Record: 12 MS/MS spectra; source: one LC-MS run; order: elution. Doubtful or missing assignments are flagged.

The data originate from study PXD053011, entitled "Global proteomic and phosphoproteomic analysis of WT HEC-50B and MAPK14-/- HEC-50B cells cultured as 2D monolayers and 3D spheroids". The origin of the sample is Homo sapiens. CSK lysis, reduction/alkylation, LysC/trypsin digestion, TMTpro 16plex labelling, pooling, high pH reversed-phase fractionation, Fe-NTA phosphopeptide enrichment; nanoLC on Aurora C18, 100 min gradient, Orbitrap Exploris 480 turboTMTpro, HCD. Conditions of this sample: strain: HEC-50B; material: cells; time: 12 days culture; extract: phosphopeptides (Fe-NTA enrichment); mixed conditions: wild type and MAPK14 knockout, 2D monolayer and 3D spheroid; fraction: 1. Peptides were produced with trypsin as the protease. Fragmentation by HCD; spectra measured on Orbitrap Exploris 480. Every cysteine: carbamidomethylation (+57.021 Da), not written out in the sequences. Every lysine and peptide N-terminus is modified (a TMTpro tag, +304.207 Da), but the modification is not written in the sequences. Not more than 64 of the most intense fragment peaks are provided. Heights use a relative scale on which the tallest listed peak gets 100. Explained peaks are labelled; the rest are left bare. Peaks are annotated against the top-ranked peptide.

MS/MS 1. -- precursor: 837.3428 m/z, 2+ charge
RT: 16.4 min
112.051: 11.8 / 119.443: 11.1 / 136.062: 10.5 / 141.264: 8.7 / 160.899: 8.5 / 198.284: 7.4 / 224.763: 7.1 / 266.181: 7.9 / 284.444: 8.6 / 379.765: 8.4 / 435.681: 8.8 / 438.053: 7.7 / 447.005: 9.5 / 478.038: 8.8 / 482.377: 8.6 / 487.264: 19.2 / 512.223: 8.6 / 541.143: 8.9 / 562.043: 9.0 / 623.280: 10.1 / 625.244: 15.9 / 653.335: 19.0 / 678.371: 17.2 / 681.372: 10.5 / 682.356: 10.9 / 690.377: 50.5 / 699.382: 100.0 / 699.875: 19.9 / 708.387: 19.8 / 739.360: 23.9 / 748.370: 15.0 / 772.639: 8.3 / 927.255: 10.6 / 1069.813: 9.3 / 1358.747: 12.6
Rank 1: unidentified
Measured neutral mass: 1672.671 Da

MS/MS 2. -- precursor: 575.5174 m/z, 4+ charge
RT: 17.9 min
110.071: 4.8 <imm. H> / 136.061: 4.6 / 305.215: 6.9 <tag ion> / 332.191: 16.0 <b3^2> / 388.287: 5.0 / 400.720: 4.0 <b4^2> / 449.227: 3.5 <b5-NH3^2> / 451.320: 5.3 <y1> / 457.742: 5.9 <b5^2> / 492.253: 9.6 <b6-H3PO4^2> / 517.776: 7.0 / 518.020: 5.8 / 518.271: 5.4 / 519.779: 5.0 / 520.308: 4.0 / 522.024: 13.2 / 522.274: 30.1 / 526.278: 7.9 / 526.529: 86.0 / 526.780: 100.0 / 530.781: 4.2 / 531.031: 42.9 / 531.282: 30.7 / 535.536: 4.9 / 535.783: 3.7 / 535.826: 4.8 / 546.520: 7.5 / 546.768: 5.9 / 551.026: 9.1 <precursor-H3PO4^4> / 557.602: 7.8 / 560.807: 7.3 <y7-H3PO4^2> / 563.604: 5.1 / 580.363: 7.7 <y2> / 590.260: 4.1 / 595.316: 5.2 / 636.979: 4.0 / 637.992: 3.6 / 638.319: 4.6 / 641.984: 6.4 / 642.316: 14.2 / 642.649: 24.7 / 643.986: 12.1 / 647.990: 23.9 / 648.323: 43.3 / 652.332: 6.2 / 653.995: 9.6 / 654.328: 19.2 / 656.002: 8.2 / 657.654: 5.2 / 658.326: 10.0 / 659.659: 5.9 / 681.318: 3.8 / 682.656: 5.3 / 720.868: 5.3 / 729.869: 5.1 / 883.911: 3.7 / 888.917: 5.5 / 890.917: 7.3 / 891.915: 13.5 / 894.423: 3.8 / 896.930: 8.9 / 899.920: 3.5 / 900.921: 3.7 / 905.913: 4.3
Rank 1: SRDHNS(ph)S(ph)NNSREK
Probability: 40%
Runners-up: SRDHNS(ph)SNNS(ph)REK - 40%
Measured neutral mass: 2298.040 Da

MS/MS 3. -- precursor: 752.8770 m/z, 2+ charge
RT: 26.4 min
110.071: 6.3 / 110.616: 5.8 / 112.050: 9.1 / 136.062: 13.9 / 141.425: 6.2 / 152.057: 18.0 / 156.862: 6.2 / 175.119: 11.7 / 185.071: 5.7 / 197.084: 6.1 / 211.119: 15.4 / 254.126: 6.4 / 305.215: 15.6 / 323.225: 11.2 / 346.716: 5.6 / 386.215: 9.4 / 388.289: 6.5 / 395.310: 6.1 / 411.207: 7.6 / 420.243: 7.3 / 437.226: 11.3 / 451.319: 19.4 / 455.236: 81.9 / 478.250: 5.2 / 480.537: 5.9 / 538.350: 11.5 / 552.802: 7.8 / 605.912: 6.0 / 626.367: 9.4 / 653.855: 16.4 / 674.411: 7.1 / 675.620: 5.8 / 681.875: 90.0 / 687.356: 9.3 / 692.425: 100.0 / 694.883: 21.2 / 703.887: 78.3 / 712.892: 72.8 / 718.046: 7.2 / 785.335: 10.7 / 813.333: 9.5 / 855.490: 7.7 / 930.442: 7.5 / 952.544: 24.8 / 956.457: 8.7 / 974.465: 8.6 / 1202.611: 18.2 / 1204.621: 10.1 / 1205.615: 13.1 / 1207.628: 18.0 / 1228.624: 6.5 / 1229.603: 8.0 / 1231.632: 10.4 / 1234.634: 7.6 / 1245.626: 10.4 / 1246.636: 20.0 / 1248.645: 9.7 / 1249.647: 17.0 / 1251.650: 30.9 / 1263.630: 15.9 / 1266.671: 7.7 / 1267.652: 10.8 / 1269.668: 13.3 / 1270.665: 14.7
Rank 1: unidentified
Measured neutral mass: 1503.739 Da

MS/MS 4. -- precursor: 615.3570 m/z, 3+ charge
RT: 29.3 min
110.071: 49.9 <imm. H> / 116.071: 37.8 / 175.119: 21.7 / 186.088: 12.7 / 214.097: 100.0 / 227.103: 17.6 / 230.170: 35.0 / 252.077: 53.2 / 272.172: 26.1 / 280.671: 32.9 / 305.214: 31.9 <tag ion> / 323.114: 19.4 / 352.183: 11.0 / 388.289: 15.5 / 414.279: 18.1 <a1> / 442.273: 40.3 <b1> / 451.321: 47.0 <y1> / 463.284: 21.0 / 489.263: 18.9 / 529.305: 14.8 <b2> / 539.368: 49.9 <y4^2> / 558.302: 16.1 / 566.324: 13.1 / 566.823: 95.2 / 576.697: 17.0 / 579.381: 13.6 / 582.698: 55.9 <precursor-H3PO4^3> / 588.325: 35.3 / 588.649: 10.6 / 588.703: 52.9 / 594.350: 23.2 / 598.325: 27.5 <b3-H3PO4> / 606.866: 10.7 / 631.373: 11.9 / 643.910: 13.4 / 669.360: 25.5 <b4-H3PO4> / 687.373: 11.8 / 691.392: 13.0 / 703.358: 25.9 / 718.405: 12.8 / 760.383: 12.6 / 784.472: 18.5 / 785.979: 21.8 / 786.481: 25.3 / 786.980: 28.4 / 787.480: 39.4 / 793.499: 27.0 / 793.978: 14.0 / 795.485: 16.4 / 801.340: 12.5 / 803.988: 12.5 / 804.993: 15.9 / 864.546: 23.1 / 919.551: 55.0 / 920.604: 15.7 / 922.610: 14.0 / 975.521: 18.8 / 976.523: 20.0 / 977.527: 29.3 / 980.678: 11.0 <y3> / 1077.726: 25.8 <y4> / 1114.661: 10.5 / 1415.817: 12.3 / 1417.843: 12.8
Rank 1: HSS(ph)APPKK
Probability: 85%
Organism: Homo sapiens
Measured neutral mass: 1843.049 Da

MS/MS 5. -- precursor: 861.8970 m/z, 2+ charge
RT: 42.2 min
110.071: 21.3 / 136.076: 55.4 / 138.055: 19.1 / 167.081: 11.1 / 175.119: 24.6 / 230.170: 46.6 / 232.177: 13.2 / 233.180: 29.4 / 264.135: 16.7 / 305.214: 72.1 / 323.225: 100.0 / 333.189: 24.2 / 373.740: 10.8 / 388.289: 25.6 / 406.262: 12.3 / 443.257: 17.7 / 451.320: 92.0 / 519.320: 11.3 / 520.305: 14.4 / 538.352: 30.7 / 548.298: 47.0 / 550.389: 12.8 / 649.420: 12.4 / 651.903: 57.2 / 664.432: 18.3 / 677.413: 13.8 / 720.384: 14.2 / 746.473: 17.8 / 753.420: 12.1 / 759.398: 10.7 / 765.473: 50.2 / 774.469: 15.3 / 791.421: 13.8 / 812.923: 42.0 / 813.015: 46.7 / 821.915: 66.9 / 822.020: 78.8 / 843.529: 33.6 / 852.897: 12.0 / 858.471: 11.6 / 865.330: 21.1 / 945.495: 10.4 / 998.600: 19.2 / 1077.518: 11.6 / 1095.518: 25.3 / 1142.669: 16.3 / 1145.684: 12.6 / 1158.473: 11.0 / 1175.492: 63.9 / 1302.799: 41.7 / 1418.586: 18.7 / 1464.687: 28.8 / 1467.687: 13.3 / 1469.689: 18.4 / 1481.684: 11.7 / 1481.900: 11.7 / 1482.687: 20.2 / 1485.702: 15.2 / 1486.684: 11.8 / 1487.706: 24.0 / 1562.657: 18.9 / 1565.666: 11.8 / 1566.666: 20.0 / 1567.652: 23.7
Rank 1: unknown
Measured neutral mass: 1721.779 Da

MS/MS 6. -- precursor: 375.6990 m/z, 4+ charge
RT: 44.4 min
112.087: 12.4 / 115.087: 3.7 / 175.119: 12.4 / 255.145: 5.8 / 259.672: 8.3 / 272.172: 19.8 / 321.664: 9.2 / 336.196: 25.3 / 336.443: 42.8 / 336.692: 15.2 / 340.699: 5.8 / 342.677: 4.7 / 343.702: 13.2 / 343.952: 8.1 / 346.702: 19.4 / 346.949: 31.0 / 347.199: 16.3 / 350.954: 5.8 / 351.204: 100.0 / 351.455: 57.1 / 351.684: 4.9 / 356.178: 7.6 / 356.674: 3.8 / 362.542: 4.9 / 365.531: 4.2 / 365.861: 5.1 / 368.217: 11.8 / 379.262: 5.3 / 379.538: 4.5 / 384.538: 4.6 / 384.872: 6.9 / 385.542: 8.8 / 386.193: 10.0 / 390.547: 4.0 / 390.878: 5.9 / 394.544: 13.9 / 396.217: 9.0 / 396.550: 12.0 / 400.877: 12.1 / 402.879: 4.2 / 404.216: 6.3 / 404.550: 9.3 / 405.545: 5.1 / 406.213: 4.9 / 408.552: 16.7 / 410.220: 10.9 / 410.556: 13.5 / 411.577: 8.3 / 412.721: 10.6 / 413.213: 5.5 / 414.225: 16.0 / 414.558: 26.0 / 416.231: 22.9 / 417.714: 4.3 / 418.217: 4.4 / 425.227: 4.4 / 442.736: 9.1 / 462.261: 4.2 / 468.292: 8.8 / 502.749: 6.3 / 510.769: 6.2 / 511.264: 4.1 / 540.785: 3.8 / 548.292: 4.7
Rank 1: none found
Measured neutral mass: 1498.767 Da

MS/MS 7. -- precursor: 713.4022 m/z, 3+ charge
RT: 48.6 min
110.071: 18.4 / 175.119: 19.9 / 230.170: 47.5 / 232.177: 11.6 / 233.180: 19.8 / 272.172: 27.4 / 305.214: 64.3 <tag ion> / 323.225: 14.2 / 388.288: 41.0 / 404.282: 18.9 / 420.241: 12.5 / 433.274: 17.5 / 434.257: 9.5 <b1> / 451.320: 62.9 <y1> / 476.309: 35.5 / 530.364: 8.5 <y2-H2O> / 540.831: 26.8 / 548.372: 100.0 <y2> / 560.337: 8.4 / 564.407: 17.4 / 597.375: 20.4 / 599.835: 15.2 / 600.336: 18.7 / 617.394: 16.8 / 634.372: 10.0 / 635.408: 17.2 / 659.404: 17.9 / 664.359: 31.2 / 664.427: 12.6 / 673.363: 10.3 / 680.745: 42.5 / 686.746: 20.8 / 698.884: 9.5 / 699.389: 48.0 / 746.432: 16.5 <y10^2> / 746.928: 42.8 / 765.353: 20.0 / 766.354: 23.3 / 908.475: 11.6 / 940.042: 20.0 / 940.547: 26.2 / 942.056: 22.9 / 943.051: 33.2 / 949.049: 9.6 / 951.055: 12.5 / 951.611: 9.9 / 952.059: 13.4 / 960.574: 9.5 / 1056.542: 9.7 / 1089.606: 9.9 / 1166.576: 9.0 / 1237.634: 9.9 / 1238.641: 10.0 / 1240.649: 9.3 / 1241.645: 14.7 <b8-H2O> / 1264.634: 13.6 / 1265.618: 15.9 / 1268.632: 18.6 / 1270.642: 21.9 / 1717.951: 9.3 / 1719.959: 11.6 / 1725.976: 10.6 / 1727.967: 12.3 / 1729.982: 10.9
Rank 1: EVNRDQGRSFPPK
Probability: 50%
Measured neutral mass: 2137.185 Da

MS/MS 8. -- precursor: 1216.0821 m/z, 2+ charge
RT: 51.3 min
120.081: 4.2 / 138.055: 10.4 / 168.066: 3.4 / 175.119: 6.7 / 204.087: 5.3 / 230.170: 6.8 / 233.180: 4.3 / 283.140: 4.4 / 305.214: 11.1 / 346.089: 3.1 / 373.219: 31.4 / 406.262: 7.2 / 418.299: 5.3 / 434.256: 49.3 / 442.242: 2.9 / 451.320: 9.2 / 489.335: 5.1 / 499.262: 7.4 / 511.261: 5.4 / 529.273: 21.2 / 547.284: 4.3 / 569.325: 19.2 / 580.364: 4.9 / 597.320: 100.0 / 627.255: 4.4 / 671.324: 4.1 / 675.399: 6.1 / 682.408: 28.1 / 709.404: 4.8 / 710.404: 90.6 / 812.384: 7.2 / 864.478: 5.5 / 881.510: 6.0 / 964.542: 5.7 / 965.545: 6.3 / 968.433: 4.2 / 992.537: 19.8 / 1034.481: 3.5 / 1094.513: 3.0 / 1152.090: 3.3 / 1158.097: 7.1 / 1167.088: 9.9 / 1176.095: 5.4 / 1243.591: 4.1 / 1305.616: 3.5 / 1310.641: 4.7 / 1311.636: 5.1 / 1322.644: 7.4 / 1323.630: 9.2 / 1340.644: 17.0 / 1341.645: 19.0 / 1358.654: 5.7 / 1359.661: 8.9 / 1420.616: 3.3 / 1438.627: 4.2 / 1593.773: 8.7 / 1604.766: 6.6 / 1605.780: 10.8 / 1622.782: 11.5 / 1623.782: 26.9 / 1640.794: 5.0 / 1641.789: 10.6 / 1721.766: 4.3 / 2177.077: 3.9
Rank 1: no confident match
Measured neutral mass: 2430.150 Da

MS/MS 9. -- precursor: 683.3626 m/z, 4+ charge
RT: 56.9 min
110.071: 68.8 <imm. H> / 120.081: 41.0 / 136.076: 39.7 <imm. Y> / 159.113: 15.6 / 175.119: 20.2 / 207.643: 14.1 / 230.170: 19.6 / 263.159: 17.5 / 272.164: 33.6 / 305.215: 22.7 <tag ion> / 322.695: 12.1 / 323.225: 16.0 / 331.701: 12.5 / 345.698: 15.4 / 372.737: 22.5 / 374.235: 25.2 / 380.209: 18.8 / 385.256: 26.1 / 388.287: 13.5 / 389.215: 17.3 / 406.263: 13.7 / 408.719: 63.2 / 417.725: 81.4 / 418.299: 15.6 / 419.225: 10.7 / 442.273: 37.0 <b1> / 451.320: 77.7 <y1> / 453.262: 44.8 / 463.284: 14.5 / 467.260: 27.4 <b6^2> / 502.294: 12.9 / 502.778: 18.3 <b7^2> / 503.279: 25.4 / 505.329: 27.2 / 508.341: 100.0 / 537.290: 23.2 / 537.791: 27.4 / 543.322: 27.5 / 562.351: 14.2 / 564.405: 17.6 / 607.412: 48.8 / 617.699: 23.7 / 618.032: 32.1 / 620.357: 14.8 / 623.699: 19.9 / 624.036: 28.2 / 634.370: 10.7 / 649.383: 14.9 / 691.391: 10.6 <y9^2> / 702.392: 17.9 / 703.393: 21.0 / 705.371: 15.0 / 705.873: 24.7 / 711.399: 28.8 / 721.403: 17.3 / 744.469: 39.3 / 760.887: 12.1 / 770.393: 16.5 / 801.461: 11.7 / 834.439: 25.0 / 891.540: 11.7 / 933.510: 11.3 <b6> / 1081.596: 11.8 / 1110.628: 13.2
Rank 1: HLGPHSAANCPYSEINLNK
Probability: 35%
Measured neutral mass: 2729.421 Da

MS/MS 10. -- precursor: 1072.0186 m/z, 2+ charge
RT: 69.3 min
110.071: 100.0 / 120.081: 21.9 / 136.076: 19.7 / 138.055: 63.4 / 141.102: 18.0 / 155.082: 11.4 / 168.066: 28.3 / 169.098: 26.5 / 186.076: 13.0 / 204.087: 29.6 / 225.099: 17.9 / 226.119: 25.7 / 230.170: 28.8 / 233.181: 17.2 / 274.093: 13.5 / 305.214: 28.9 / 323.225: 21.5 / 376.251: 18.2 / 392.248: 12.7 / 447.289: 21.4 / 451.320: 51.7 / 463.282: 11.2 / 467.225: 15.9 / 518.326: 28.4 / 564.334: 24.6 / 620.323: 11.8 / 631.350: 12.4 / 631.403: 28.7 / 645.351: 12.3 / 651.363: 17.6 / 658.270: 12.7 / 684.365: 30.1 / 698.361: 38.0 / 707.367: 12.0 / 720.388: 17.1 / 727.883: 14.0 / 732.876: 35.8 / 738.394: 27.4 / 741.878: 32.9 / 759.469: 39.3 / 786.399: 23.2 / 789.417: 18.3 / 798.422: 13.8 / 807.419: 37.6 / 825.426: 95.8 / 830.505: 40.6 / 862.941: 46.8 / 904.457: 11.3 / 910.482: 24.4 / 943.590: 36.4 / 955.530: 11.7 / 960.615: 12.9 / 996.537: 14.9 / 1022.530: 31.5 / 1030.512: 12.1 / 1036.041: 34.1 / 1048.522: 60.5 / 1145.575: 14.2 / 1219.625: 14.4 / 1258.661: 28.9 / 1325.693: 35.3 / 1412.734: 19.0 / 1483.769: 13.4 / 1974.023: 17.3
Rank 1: no peptide assigned
Measured neutral mass: 2142.023 Da

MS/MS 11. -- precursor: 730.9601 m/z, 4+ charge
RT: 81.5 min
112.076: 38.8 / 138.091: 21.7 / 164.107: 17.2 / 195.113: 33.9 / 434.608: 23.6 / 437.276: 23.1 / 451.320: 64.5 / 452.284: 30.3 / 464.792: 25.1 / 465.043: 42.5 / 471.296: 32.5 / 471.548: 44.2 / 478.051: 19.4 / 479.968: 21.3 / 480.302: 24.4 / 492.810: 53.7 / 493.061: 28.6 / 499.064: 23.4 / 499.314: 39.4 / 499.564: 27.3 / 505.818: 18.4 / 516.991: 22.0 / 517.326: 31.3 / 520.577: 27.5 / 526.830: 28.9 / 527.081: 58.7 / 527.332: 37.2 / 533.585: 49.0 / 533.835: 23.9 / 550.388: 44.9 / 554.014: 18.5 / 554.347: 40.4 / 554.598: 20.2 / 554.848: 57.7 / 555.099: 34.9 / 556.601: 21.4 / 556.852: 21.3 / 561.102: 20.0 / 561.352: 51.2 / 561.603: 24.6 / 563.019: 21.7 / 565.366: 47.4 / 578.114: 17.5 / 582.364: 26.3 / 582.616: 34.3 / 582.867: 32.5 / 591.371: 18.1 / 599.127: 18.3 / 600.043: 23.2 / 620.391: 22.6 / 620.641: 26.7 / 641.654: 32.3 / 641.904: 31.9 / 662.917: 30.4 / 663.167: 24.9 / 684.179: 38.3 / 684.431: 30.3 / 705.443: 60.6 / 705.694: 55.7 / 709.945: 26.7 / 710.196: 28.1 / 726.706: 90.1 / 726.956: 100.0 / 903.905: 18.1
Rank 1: no confident match
Measured neutral mass: 2919.811 Da

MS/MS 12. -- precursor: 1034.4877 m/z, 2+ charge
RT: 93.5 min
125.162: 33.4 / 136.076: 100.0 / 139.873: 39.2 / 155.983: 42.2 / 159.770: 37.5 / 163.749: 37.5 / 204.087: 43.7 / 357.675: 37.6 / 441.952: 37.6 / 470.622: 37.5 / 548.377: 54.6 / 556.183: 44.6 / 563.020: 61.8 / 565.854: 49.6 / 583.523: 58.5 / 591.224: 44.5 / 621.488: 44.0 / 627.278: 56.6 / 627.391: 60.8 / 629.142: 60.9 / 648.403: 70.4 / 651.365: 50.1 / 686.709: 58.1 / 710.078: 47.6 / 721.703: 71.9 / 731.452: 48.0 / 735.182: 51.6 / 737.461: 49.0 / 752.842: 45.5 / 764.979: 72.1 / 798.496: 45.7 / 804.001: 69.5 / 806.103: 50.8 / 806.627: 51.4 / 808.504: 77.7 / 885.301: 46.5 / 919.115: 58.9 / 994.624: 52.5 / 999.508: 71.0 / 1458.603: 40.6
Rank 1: unidentified
Measured neutral mass: 2066.961 Da